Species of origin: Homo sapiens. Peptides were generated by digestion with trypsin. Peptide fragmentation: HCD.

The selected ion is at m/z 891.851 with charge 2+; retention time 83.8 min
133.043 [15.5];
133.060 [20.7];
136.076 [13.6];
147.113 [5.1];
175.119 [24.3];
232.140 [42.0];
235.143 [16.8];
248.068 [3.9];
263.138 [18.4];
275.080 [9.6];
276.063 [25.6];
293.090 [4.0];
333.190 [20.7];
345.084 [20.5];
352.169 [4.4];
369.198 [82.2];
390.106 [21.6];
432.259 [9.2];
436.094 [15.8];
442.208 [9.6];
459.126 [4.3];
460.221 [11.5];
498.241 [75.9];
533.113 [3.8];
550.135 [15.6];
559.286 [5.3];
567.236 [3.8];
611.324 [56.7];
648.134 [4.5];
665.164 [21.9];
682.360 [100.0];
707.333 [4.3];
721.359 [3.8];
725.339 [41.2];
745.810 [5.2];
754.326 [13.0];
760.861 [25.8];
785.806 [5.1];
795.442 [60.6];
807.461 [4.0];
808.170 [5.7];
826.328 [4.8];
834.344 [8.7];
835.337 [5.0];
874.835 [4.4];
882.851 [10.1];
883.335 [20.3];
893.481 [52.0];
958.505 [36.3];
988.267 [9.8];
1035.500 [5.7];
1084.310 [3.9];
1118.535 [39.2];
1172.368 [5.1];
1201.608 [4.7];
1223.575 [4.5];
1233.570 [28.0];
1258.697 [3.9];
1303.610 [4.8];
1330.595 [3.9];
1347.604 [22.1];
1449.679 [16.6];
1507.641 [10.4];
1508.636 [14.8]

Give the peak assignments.
175.12 = y(1), 232.14 = y(2), 369.20 = y(3), 498.24 = y(4), 611.32 = y(5), 682.36 = y(6), 795.44 = y(7), 958.51 = y(8), 1118.54 = y(9), 1233.57 = y(10), 1347.60 = y(11), 1507.64 = y(12), 754.33 = y(12)++, 834.34 = y(13)++, 276.06 = b(2), 436.09 = b(3), 550.14 = b(4), 665.16 = b(5), 988.27 = b(7), 1172.37 = b(9), 352.17 = y(3)-NH3, 1330.60 = y(11)-NH3, 745.81 = y(12)-NH3++, 533.11 = b(4)-NH3, 648.13 = b(5)-NH3, 808.17 = b(6)-NH3, 1084.31 = b(8)-NH3, 248.07 = a(2), 882.85 = precursor-H2O++, 883.34 = precursor-NH3++, 275.08 = internal C(+57.02)N, 390.11 = internal C(+57.02)ND, 133.04 = immonium C(cam), 136.08 = immonium Y, 1508.64 = y(12) M+1

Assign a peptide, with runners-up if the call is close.
DC(+57.02)C(+57.02)NDC(+57.02)YLALEHGR, probability 99%

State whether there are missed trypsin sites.
No, none.

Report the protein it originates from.
Mediator of RNA polymerase II transcription subunit 13 (MED13, Q9UHV7), residues 1227 to 1240.

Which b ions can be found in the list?
b2, b3, b4, b5, b7 and b9.